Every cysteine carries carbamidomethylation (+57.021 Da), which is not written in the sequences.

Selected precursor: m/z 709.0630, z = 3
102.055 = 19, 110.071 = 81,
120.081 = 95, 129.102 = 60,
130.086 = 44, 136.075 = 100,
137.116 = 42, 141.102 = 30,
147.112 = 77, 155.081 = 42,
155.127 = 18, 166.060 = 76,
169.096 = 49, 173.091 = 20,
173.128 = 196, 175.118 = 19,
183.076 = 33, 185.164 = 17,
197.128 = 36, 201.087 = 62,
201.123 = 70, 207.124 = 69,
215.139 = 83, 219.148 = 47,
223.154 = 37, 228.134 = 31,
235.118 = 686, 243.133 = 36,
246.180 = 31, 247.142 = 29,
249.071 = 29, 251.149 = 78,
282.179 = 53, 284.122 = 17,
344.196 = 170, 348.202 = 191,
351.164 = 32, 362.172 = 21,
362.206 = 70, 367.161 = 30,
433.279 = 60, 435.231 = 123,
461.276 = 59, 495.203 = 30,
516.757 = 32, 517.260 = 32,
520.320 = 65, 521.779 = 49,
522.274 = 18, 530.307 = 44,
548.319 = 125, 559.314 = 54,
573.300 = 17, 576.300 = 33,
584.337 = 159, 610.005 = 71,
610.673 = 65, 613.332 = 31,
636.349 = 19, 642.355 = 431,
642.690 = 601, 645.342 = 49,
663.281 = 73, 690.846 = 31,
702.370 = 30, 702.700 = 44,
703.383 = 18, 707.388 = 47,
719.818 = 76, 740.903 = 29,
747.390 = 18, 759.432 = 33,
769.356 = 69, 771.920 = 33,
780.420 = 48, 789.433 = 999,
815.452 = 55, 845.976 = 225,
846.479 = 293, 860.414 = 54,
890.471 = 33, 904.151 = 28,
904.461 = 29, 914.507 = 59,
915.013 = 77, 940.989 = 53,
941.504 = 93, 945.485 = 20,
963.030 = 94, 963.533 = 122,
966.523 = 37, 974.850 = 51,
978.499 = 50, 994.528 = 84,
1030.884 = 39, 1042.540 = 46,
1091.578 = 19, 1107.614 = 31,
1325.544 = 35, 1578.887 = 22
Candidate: SLPHLPGTPRPTSSLPPGSVK (90%)
PTMs: none
Formula: C95H157N27O28
Monoisotopic mass: 2124.1691 Da
Mass error: -0.9 ppm
Protein: Ensconsin (MAP7, Q14244)
Protein's organism: Homo sapiens
Order taken from the database: S1-L2, G7-L15, P16-S19
What each peak is: 110.07 -> H immonium | 129.10 -> y1-H2O | 130.09 -> y1-NH3 | 147.11 -> y1 | 173.13 -> a2 | 201.12 -> b2 | 246.18 -> y2 | 348.20 -> internal-LPH | 435.23 -> b4 | 520.32 -> a5 | 530.31 -> b5-H2O | 548.32 -> b5 | 584.34 -> y6 | 610.01 -> y18+++ | 642.36 -> y19+++ | 642.69 -> y19+++ isotope | 703.38 -> precursor-NH3+++ | 740.90 -> y15++ | 780.42 -> y16-H2O++ | 789.43 -> y16++ | 845.98 -> y17++ | 846.48 -> y17++ isotope | 914.51 -> y18++ | 915.01 -> y18++ isotope | 963.03 -> y19++ | 963.53 -> y19++ isotope

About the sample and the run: Material from Homo sapiens was analysed. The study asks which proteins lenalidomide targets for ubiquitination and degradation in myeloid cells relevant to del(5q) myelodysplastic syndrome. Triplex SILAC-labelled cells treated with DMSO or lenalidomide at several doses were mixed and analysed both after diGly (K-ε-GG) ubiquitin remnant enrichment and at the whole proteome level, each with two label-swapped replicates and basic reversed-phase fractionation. Experimental condition: extract: whole proteome; method: triplex SILAC (light/medium/heavy), basic reversed-phase fractionation, Q Exactive; silac mix: light lenalidomide 1 uM, medium lenalidomide 10 uM, heavy DMSO; fraction: 13. Proteolytic enzyme: trypsin. The technique used to fragment the peptides was HCD.